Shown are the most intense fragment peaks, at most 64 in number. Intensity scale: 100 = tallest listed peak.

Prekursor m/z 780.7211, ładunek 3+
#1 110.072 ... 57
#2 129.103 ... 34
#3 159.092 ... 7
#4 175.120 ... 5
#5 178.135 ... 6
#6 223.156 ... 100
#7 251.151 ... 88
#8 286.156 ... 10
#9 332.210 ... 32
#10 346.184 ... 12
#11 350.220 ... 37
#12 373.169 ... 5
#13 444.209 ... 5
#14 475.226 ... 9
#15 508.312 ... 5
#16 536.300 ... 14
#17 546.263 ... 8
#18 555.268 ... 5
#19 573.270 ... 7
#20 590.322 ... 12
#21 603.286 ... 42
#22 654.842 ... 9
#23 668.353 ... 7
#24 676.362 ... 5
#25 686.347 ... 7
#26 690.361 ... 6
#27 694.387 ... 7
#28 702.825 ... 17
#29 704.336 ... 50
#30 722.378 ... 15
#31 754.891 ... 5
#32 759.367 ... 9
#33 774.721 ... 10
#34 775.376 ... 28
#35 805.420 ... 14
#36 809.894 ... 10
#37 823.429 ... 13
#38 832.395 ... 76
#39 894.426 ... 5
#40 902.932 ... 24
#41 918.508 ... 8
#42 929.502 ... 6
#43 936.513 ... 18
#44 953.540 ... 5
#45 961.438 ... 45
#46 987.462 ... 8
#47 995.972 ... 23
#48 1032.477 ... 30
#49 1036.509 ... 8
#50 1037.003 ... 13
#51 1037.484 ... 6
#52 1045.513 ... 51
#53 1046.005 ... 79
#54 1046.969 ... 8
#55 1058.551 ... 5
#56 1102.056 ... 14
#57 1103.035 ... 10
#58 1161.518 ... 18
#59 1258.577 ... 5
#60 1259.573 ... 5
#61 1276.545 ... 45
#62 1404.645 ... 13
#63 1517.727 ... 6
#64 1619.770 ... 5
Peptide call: HIVWWTLKDEAEGATGAENGR [0.99]
Modified residues: none
Calculated monoisotopic mass: 2339.1295 Da
Precursor error: +5.1 ppm
Matched intensity: 90%
Bonds covered: 19 of 20
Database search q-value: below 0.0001
Source protein: Stress-response A/B barrel domain-containing protein (DVU_3118, Q726I9)
Fragment ions: 223.156 = a2, 251.151 = b2, 1046.005 = b19-H2O(2+), 832.395 = y9, 110.072 = immonium H, 1045.513 = y19(2+), 704.336 = y7, 1276.545 = y13, 961.438 = y10, 603.286 = y6, 350.220 = b3, 332.210 = b3-H2O, 1032.477 = y11, 775.376 = y8, 902.932 = y17(2+), 995.972 = y18(2+), 936.513 = b7, 1161.518 = y12, 702.825 = y14(2+), 722.378 = b5, 805.420 = b6-H2O, 536.300 = b4, 1102.056 = y20(2+), 1037.003 = y19-NH3(2+), 823.429 = b6, 1404.645 = y14, 590.322 = b9(2+), 346.184 = y3, 809.894 = y16(2+), 774.721 = p-H2O(3+), 286.156 = int(VW), 759.367 = y15(2+), 475.226 = y4, 654.842 = b10(2+), 1036.509 = y19-H2O(2+), 546.263 = y5, 987.462 = y18-NH3(2+), 918.508 = b7-H2O, 694.387 = a5, 159.092 = immonium W, 1517.727 = y15, 690.361 = b11(2+), 373.169 = int(WW), 754.891 = b12(2+), 444.209 = int(KDEA), 894.426 = y17-NH3(2+), 175.120 = y1

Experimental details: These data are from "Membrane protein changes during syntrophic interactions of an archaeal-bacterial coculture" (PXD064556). Species listed for the study: Nitratidesulfovibrio vulgaris str. Hildenborough and Methanococcus maripaludis S2. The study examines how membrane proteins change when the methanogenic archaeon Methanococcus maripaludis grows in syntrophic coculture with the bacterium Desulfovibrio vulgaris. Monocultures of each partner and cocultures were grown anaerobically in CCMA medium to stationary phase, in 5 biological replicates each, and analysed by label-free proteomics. Sample details: material: whole cells; medium: CCMA medium, anaerobic, 37 °C; time: stationary phase. Digestion enzyme: trypsin. MS/MS on Orbitrap Exploris 480, fragmentation by HCD.